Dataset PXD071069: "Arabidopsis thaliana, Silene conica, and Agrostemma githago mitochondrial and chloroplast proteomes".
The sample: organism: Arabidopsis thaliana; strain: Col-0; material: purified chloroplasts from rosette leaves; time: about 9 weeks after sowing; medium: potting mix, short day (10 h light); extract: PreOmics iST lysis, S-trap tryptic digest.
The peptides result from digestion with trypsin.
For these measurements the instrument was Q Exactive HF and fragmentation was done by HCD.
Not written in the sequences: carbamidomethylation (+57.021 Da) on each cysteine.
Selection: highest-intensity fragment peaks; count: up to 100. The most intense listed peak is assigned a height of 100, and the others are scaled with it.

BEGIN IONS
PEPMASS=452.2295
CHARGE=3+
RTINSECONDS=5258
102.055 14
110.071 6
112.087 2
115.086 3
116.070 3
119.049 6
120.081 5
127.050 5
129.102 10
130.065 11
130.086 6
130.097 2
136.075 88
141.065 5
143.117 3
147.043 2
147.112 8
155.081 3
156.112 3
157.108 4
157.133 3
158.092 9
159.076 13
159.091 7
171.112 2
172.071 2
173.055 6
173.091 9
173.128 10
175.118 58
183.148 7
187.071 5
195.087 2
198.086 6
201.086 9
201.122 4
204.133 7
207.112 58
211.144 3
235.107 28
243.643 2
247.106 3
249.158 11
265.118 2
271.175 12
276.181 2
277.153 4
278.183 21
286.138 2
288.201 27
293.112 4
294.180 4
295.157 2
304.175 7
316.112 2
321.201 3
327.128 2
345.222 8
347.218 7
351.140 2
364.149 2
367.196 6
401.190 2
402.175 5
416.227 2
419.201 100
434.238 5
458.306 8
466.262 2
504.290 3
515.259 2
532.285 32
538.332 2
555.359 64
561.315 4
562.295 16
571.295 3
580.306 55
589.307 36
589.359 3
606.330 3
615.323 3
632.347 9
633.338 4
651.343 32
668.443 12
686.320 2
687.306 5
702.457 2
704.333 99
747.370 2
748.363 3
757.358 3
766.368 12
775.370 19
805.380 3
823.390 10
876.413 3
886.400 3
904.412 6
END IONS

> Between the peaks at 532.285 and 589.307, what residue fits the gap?
Here the gap is 57.022, a match for glycine (G) with its residue mass of 57.021.

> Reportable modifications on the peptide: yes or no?
No, there is none to report.

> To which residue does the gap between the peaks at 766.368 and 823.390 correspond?
A residue mass of 57.021, that of glycine (G), matches the observed gap of 57.022.

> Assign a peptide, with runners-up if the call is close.
RFDLGDAEYLR, 99%

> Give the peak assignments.
  175.118 y1
  288.201 y2
  580.306 y4
  651.343 y5
  766.368 y6
  823.390 y7
  304.175 b2
  419.201 b3
  532.285 b4
  589.307 b5
  295.157 b5^2+
  704.333 b6
  775.370 b7
  904.412 b8
  157.108 y1-H2O
  158.092 y1-NH3
  271.175 y2-NH3
  434.238 y3-NH3
  562.295 y4-H2O
  633.338 y5-H2O
  748.363 y6-H2O
  805.380 y7-H2O
  401.190 b3-H2O
  402.175 b3-NH3
  515.259 b4-NH3
  571.295 b5-H2O
  686.320 b6-H2O
  687.306 b6-NH3
  757.358 b7-H2O
  886.400 b8-H2O
  276.181 a2
  504.290 a4
  561.315 a5
  747.370 a7
  876.413 a8
  143.117 internal-LG-CO
  159.076 internal-DA-CO
  171.112 internal-LG
  173.055 internal-GD
  173.091 internal-AE-CO
  187.071 internal-DA
  201.086 internal-AE
  249.158 internal-YL-CO
  265.118 internal-EY-CO
  277.153 internal-YL
  286.138 internal-DLG
  293.112 internal-EY
  316.112 internal-DAE
  364.149 internal-AEY
  102.055 imm. E
  112.087 imm. R-NH3
  120.081 imm. F
  136.075 imm. Y
Probable second peptide in the scan: AYLPIGIR/2 at m/z 451.78, with b2 235.107, y3 345.222, y4 458.306, y5 555.359, y6 668.443